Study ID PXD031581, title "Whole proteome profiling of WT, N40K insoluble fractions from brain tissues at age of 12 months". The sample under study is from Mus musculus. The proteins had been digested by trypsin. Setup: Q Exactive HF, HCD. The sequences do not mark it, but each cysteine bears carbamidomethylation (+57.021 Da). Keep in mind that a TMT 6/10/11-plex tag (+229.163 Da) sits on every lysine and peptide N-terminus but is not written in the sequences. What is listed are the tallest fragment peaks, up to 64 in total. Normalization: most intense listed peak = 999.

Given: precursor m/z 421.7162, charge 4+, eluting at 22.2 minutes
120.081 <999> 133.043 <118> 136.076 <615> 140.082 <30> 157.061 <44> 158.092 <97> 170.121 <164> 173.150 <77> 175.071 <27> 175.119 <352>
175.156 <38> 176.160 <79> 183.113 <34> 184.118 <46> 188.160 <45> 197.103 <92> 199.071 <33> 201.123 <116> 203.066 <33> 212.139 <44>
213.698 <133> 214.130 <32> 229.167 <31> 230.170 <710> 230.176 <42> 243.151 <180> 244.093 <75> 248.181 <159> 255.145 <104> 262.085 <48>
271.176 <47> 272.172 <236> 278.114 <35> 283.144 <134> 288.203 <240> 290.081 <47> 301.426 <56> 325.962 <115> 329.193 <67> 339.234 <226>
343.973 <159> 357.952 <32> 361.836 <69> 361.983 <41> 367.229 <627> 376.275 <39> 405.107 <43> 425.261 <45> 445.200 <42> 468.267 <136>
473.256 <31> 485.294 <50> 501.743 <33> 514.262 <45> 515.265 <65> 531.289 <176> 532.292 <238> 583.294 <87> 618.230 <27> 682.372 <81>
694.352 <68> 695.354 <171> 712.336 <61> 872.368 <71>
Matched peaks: 133.04: immonium C(cam) | 158.09: y1-NH3 | 175.12: y1 | 184.12: b1++ | 230.17: tag ion | 243.15: y4++ | 255.15: y2-NH3 | 272.17: y2 | 339.23: a1 | 367.23: b1 | 405.11: int. CEN[+0.9840] | 445.20: y7++ | 468.27: y4-NH3 | 485.29: y4 | 501.74: y8++ | 583.29: y5-NH3 | 682.37: b4 | 712.34: y6-NH3 | 872.37: y7-NH3
Peptide call: HISDICEN[+0.9840]GRPR
Certainty: very strong, 99%
Modified residues: deamidation on N8
Formula: C66[13C]4H115N22[15N]O23S
Monoisotopic mass: 1682.8361 Da
Precursor error: -0.3 ppm
Matched intensity: 40%
Bonds covered: 6 of 11
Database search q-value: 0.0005
Source protein: Disintegrin and metalloproteinase domain-containing protein 22 (Adam22, Q9R1V6)
Taxon: Mus musculus